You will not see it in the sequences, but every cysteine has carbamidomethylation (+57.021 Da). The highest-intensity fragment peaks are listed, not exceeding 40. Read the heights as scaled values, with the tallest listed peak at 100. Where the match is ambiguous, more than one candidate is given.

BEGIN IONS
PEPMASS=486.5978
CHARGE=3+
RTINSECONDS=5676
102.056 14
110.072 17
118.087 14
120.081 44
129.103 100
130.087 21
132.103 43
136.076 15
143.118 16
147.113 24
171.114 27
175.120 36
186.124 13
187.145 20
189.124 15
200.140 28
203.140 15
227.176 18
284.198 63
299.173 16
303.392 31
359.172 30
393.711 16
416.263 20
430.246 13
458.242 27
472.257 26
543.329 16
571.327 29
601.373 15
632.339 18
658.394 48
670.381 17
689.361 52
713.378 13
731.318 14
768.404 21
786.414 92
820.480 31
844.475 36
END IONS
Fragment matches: {"y1 +R": 175.120, "y3 +QI": 416.263, "y5 +SE": 632.339, "y6 +G": 689.361, "y7 +P": 786.414, "y7^2": 393.711, "b4": 472.257, "b5 +V": 571.327, "y7-H2O": 768.404, "a5": 543.329, "int PFN": 359.172, "int PFNV": 458.242, "imm E": 102.056, "imm F": 120.081}
Leading candidate: IPFNVTPGSEQIR
Probability: 0.99
Modified residues: none
Elemental formula: C65H104N18O20
Calculated monoisotopic mass: 1456.7674 Da
Precursor error: +2.8 ppm
Organism: Drosophila melanogaster
Precursor neutral mass: 1456.772 Da

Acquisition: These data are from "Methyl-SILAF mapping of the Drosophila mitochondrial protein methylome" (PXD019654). The analysed material came from Drosophila melanogaster. For digestion, trypsin was used. Note that fragmentation was by HCD.